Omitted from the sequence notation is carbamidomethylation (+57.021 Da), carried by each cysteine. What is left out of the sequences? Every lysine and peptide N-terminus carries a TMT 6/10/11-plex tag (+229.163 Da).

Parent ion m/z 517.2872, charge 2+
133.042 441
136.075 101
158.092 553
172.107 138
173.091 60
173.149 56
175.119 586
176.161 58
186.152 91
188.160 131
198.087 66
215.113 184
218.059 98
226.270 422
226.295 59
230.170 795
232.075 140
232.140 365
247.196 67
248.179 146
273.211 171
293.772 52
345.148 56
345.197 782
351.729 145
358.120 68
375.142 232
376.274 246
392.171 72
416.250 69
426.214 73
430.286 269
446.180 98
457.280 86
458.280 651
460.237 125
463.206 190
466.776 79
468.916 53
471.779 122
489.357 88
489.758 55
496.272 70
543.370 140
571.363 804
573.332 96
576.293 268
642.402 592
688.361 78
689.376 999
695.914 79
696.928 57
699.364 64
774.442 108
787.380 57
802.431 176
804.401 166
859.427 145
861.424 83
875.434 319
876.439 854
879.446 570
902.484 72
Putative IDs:
1. DILACGR 0.99
Mods: only the fixed ones
Formula: C40[13C]4H77N12[15N]O13S
Calculated mass: 1032.5589 Da
Precursor error: +0.9 ppm
Explained intensity: 60%
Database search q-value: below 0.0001
Precursor neutral mass: 1032.560 Da
Residues the ladder does not order: none
Fragment assignments:
133.042 441 imm(C(cam))
136.075 101 ?
158.092 553 y1-NH3
172.107 138 ?
173.091 60 ?
173.149 56 ?
175.119 586 y1
176.161 58 ?
186.152 91 ?
188.160 131 ?
198.087 66 ?
215.113 184 y2-NH3
218.059 98 internal CG
226.270 422 ?
226.295 59 ?
230.170 795 whole tag
232.075 140 internal AC
232.140 365 y2
247.196 67 ?
248.179 146 ?
273.211 171 ?
293.772 52 ?
345.148 56 ?
345.197 782 b1
351.729 145 ?
358.120 68 ?
375.142 232 y3-NH3
376.274 246 ?
392.171 72 y3
416.250 69 ?
426.214 73 ?
430.286 269 a2
446.180 98 y4-NH3
457.280 86 ?
458.280 651 b2
460.237 125 ?
463.206 190 y4
466.776 79 ?
468.916 53 ?
471.779 122 ?
489.357 88 ?
489.758 55 ?
496.272 70 ?
543.370 140 a3
571.363 804 b3
573.332 96 ?
576.293 268 y5
642.402 592 b4
688.361 78 ?
689.376 999 y6
695.914 79 ?
696.928 57 ?
699.364 64 ?
774.442 108 a5
787.380 57 ?
802.431 176 b5
804.401 166 ?
859.427 145 ?
861.424 83 ?
875.434 319 ?
876.439 854 ?
879.446 570 ?
902.484 72 ?

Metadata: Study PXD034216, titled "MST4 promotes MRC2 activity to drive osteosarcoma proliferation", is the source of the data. Source species: Homo sapiens. Experimental condition: strain: SaOS-2; material: osteosarcoma cells; tmt mix: MST4 overexpression and empty vector control, three replicates each. The digesting enzyme was trypsin. Fragment spectra were generated by HCD and measured on Orbitrap Fusion.